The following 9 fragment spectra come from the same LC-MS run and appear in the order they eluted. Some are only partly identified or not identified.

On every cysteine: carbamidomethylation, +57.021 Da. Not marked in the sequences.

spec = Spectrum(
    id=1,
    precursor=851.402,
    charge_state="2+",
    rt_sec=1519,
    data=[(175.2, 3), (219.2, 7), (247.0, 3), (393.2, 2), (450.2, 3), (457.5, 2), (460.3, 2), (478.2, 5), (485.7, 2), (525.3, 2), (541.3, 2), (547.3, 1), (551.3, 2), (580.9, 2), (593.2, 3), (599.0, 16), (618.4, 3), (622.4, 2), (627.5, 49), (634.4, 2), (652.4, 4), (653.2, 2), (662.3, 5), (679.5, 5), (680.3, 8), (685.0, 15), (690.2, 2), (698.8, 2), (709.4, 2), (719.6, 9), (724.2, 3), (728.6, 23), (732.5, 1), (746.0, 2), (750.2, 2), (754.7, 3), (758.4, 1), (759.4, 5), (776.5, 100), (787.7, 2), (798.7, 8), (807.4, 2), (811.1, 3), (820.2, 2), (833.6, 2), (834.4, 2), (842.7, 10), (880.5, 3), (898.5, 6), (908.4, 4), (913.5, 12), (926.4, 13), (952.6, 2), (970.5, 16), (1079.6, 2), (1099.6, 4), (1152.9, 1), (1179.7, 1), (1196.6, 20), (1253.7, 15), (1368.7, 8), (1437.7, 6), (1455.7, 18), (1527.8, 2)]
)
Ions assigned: 776.5 [y7+], 627.5 [y12++], 728.6 [y14++], 1196.6 [y11+], 1455.7 [y14+], 599.0 [y11++], 970.5 [y9+], 1253.7 [y12+], 685.0 [y13++], 926.4 [b9+], 913.5 [y8+], 842.7 [p-H2O++], 719.6 [y14-H2O++], 1368.7 [y13+], 219.2 [a2+], 898.5 [a9+], 1437.7 [y14-H2O+], 478.2 [a5+], 759.4 [y7-NH3+], 679.5 [y6+], 908.4 [b9-H2O+], 1099.6 [y10+], 175.2 [y1+], 618.4 [y12-H2O++], 551.3 [y4+], 457.5 [y8++], 1527.8 [b15+], 622.4 [y5+], 758.4 [y7-H2O+]
Ranked matches:
1. FVSN[Deamidated]GPEGHPGANYVR (99%)

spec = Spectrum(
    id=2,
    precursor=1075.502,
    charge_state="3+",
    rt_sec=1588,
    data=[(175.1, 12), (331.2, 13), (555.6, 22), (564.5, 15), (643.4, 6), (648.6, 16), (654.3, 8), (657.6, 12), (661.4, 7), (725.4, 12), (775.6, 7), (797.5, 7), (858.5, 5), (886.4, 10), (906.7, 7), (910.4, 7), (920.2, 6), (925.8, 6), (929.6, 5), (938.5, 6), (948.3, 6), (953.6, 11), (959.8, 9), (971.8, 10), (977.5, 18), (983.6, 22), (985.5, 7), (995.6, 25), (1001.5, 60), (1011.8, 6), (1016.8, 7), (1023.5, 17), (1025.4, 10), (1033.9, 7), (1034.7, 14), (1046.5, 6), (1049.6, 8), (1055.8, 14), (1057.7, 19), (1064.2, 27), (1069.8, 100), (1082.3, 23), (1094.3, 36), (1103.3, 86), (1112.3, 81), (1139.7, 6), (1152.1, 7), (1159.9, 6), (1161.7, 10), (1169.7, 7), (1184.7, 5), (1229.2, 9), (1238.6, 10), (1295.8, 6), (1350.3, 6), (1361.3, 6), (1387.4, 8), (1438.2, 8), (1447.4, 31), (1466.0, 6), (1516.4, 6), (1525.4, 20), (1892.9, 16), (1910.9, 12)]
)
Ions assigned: 1103.3 [y19-H2O++], 1112.3 [y19++], 1001.5 [b9+], 1447.4 [b26++], 995.6 [y8-H2O+], 983.6 [b9-H2O+ or y26+++], 1525.4 [b27++], 977.5 [y26-H2O+++ or y26-NH3+++], 1892.9 [b17-H2O+], 564.5 [y9++], 331.2 [y2+], 175.1 [y1+], 657.6 [y11++], 1910.9 [b17+], 953.6 [y25-H2O+++], 886.4 [b8+], 1229.2 [y21-H2O++], 1438.2 [b26-H2O++], 1169.7 [y20++], 661.4 [b18+++], 925.8 [y24+++], 1516.4 [b27-H2O++], 1295.8 [y11-H2O+], 858.5 [a8+]
Ranked matches:
1. YLATGNEHDPTGHICEDADNRVAQIDRR at M+1 (85%)

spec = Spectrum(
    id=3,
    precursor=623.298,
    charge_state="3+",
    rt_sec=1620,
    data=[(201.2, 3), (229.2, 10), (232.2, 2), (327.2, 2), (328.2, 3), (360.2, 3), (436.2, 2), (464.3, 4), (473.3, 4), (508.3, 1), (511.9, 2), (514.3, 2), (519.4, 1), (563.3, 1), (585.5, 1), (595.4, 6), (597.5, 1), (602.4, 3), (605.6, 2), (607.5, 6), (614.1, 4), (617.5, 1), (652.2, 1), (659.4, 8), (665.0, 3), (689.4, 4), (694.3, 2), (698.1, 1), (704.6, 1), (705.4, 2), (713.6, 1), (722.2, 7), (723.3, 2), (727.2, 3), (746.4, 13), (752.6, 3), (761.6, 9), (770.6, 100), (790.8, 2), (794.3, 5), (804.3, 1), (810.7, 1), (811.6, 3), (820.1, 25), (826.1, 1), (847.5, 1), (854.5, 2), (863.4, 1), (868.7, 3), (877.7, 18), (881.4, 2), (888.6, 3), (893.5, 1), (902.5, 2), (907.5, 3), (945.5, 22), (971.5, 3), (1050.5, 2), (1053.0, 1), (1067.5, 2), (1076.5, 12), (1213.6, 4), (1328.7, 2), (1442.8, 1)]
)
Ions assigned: 770.6 [y15++], 820.1 [y16++], 945.5 [y10+], 877.7 [y17++], 746.4 [y7+], 1076.5 [y11+], 229.2 [b2+], 761.6 [y15-H2O++], 659.4 [y6+], 607.5 [y12++], 464.3 [y10-H2O++], 1213.6 [y12+], 602.4 [y5+], 665.0 [y13++], 888.6 [y9+], 328.2 [b3+], 201.2 [a2+], 360.2 [y3+], 1050.5 [b10+], 1328.7 [y13+]
Ranked matches:
1. IDVPNDHMGAASGEIQGR at M+1 (99%)

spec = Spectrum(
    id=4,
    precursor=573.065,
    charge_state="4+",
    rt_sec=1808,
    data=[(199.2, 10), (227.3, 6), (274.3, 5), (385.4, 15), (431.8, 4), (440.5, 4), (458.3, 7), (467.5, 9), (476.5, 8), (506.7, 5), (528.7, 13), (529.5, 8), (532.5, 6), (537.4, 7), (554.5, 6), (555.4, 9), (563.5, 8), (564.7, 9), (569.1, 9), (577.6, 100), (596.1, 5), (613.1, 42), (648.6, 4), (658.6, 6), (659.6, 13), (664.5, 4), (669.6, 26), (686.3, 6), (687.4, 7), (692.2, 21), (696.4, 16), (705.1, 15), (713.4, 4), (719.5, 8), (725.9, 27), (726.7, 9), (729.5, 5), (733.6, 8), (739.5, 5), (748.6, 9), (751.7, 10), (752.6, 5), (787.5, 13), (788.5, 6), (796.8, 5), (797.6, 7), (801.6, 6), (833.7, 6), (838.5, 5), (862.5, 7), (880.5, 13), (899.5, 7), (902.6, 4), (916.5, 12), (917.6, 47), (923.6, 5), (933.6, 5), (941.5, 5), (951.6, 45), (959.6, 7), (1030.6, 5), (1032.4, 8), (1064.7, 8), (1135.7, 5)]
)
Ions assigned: 577.6 [y10++], 951.6 [b9+], 613.1 [y11++], 725.9 [y20+++], 669.6 [y12++], 692.2 [y19+++ or b14-H2O++], 696.4 [b6+], 705.1 [y13++], 385.4 [y10+++ or y3-H2O+], 880.5 [b8+], 528.7 [y9++], 467.5 [b9-H2O++ or b4-NH3+], 748.6 [y14++], 1064.7 [b10+], 476.5 [b9++], 862.5 [b8-H2O+], 959.6 [y8+], 274.3 [y2+], 1135.7 [b11+], 933.6 [b9-H2O+], 941.5 [y8-H2O+]
Ranked matches:
1. ITIRPDPSALAPPARAEEEVR at M+1 (99%)

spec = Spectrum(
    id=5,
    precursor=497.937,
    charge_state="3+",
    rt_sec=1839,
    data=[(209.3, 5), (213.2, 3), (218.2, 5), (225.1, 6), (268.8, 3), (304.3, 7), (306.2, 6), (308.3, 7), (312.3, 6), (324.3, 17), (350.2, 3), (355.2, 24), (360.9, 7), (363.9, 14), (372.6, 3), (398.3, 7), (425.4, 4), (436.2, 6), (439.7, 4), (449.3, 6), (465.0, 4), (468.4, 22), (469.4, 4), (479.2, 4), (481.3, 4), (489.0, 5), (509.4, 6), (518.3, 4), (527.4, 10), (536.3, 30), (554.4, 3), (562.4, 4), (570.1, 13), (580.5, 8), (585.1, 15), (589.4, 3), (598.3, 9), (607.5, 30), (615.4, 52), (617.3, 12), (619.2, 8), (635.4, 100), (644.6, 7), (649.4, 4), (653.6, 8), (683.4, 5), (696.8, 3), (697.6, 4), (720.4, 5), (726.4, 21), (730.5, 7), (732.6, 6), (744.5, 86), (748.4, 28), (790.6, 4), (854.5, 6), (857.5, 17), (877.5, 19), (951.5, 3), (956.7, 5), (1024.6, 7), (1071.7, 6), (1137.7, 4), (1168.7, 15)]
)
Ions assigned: 635.4 [b6+], 744.5 [y6+], 615.4 [y5+], 536.3 [b5+ or y9++], 748.4 [b7+], 355.2 [y3+], 468.4 [y4+], 877.5 [b8+], 324.3 [b3+], 857.5 [y7+], 1168.7 [y10+], 585.1 [y10++], 617.3 [b6-H2O+], 527.4 [y9-H2O++], 598.3 [y5-NH3+], 653.6 [y11++], 308.3 [y5++], 1024.6 [b9+], 306.2 [b3-H2O+], 1071.7 [y9+], 956.7 [y8+], 218.2 [y2+], 469.4 [y4+ M+1], 1137.7 [b10+], 518.3 [b5-H2O+], 268.8 [b5++]
Ranked matches:
1. VSHPDVIQ[Deamidated]FLHAK (50%)
2. VSHPDVIQ[Deamidated]FIHAK (50%)
These differ only by I and L, which have the same mass.

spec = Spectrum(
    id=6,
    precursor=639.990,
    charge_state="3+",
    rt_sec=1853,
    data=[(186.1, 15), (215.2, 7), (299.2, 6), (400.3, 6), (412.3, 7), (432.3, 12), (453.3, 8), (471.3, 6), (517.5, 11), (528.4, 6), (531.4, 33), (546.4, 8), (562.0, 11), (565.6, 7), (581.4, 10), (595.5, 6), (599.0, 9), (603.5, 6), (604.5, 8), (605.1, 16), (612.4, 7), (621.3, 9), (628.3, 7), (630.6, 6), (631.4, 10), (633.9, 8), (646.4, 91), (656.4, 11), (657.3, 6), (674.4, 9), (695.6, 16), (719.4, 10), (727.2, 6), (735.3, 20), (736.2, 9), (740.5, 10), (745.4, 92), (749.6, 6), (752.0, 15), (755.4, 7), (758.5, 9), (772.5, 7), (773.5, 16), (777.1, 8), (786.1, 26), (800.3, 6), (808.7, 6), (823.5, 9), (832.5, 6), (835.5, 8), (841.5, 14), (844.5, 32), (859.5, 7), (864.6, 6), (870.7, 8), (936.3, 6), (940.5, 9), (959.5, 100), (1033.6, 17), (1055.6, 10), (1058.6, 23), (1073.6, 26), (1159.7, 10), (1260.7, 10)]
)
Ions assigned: 959.5 [y8+], 745.4 [y6+], 646.4 [y5+], 531.4 [y4+], 844.5 [y7+], 1073.6 [b11+], 1058.6 [y9+], 695.6 [y12++], 186.1 [b2+], 841.5 [b9-H2O+], 432.3 [y3+], 1159.7 [y10+], 1260.7 [y11+], 1055.6 [b11-H2O+], 940.5 [b10-H2O+], 758.5 [b8+], 633.9 [p-H2O+++], 453.3 [b5-H2O+], 628.3 [y5-H2O+], 859.5 [b9+], 400.3 [b4+], 299.2 [b3+], 471.3 [b5+]
Ranked matches:
1. GQLTAGETTVDVVDVQER at M+1 (99%)

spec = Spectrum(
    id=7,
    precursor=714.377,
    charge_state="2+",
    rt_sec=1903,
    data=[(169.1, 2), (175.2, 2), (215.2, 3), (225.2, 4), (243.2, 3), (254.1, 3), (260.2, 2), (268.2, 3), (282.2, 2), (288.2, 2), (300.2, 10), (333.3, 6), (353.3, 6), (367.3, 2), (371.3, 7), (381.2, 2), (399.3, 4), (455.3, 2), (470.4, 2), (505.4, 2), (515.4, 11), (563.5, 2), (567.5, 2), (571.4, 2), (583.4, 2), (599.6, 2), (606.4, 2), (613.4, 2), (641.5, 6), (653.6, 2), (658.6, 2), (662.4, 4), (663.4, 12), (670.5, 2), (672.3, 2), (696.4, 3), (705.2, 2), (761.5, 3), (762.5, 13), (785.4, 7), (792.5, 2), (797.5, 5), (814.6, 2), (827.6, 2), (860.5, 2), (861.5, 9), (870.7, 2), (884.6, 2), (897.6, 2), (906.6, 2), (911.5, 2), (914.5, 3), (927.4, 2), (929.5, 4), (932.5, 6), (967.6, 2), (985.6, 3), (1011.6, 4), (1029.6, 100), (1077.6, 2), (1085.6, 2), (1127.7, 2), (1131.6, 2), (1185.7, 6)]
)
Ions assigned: 1029.6 [y11+], 762.5 [y8+], 663.4 [y7+], 515.4 [y11++], 300.2 [b3+], 861.5 [y9+], 371.3 [a4+], 333.3 [y3+], 1185.7 [y13+], 932.5 [y10+], 225.2 [b2-H2O+], 1011.6 [y11-H2O+], 399.3 [b4+], 243.2 [b2+], 914.5 [y10-H2O+], 215.2 [a2+], 282.2 [b3-H2O+], 606.4 [y6+], 175.2 [y1+]
Ranked matches:
1. ELGVPAVVGTGN[Deamidated]GTR (95%)

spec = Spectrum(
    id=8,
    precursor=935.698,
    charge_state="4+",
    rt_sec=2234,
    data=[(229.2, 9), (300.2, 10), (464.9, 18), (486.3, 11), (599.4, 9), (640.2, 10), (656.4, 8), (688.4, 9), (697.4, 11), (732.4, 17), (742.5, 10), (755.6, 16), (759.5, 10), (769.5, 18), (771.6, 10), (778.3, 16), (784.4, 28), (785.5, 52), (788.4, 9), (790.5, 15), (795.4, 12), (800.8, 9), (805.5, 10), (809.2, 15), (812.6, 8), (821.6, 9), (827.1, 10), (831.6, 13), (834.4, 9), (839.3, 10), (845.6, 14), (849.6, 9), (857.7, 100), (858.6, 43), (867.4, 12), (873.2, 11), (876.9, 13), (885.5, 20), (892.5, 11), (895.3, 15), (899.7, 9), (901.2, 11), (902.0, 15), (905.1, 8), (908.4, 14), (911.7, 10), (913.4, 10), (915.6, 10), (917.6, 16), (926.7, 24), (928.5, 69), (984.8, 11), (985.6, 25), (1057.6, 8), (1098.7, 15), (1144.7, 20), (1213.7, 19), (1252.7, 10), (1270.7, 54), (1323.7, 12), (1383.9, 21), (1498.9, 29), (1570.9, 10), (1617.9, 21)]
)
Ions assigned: 857.7 [y16++], 928.5 [y8+], 1617.9 [y15+], 1144.7 [y10+], 464.9 [y8++], 732.4 [y6+], 778.3 [b7-NH3+], 831.6 [y7+], 1323.7 [b13-H2O+], 795.4 [b7+], 486.3 [y4-NH3+], 892.5 [b8-H2O+], 911.7 [b19-H2O++ or y8-NH3+], 1057.6 [y9+]
Ranked matches:
1. AGYFENIN[Deamidated]GTEGSVSAIGAVSPPGGDFSEPVTQNTLR (85%)

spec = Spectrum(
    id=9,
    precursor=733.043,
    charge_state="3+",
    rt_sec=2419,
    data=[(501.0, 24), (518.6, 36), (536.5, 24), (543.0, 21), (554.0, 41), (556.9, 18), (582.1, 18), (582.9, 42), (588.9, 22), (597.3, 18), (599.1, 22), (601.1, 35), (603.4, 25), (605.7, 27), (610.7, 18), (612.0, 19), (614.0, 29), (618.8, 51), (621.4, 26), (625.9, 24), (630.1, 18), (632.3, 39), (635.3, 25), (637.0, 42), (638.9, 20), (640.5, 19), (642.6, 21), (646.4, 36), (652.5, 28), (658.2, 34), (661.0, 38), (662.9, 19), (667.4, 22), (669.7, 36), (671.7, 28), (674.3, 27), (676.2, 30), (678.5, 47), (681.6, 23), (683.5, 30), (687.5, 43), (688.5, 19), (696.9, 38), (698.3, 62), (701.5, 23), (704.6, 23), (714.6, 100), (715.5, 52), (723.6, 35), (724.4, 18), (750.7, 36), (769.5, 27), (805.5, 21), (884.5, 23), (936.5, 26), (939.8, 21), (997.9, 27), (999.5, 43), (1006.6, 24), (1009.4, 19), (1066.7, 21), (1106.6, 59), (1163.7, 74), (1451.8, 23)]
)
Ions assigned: 714.6 [b13++], 698.3 [y6+], 999.5 [y9+], 601.1 [y5+], 769.5 [y7+], 1451.8 [y13+], 884.5 [y8+], 543.0 [b10++], 556.9 [y10++]
Ranked matches:
1. GQLPTTFPELLDDAPTDLPR at M+1 (85%)

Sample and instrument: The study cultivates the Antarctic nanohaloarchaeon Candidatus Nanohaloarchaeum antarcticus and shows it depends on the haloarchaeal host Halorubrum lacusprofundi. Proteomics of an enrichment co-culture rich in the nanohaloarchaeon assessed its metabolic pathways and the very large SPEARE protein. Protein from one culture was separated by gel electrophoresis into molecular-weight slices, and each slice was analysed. The sample: run type: fraction series; organism: Candidatus Nanohaloarchaeum antarcticus with Halorubrum lacusprofundi (enrichment co-culture); material: cells (whole cell protein extract); extract: SDS-PAGE gel slice, in-gel trypsin digest; fraction: gel slice 95-175 kDa. Protease for the digest: trypsin. Instrument: Orbitrap Fusion Lumos. Low-resolution MS/MS; allow 0.5 m/z on fragment masses.